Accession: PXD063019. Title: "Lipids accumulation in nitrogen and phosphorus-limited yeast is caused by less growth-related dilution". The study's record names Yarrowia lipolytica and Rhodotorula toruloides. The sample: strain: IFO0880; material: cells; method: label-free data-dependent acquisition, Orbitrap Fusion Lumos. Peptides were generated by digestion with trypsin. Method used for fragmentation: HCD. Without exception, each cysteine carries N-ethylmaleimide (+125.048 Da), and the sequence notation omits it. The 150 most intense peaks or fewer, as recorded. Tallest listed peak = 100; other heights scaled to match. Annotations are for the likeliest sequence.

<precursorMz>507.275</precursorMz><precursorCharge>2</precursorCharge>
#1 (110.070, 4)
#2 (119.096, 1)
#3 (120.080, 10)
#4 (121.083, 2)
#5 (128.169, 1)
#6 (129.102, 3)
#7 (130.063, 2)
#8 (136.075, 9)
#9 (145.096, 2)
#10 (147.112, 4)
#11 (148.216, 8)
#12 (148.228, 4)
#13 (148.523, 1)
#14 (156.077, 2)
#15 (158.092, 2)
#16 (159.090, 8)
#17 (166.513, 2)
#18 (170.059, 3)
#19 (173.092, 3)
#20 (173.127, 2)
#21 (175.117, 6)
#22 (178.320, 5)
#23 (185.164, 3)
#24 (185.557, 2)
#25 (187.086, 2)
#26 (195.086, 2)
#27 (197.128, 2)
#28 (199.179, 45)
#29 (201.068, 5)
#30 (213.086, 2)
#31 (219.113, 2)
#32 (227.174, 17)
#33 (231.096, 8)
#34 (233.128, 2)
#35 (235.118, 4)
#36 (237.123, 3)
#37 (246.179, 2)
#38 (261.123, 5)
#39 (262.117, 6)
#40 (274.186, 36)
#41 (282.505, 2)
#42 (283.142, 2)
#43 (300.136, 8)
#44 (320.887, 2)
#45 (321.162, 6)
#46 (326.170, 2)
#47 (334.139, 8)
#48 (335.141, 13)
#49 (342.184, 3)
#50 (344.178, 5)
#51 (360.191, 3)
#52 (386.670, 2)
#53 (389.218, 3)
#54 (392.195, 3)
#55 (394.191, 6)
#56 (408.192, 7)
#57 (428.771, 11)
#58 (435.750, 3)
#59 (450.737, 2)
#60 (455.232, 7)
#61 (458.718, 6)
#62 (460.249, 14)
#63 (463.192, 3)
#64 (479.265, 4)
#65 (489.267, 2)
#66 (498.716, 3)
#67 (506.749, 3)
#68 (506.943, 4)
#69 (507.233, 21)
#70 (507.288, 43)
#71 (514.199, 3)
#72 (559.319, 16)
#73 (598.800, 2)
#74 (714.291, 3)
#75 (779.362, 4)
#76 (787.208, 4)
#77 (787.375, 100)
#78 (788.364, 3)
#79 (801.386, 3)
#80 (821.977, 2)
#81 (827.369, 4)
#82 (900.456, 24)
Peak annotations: 175.117: y(1) +R, 274.186: y(2) +V, 389.218: y(3) +D, 460.249: y(4) +A, 559.319: y(5) +V, 787.375: y(6) +C, 394.191: y(6) 2+, 900.456: y(7) +L, 450.737: y(7) 2+, 227.174: b(2) +IL, 455.232: b(3) +C, 158.092: y(1)-NH3, 199.179: a(2), 514.199: int CVAD
Candidate: ILCVADVR
Estimated confidence: confident, 99%
PTMs: only the fixed ones
Cleavages seen: 7 of 7
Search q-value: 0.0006
Order not fixed by the main ion series: none